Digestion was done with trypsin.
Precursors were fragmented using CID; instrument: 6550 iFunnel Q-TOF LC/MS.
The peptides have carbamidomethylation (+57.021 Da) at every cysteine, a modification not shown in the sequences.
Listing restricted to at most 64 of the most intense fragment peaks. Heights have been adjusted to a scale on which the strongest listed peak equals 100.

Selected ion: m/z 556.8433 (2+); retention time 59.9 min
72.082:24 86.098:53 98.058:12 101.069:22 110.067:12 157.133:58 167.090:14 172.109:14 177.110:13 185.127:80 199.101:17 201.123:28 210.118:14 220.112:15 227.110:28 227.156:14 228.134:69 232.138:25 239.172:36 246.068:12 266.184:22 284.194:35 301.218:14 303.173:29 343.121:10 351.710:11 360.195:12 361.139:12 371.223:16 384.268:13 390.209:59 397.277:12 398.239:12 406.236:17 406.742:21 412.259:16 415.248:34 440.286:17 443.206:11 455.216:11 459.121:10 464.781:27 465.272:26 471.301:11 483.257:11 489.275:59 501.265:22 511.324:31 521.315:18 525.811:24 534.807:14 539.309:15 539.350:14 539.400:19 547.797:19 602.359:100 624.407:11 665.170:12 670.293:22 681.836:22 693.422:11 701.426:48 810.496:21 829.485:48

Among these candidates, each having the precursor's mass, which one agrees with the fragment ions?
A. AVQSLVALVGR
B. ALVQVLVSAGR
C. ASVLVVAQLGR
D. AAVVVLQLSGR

B fits best.

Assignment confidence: high
Annotation: imm. V (72.082), imm. L/I (86.098), a2 (157.133), b2 (185.127), internal VQ (228.134), y2 (232.138), b3-H2O (266.184), b3 (284.194), y3 (303.173), y4 (390.209), y8-H2O++ (406.236), y8-NH3++ (406.742), b4 (412.259), y8++ (415.248), internal LVQV (440.286), y9++ (464.781), y5 (489.275), b5 (511.324), y10++ (521.315), y6 (602.359), b6 (624.407), y7 (701.426), b8 (810.496), y8 (829.485)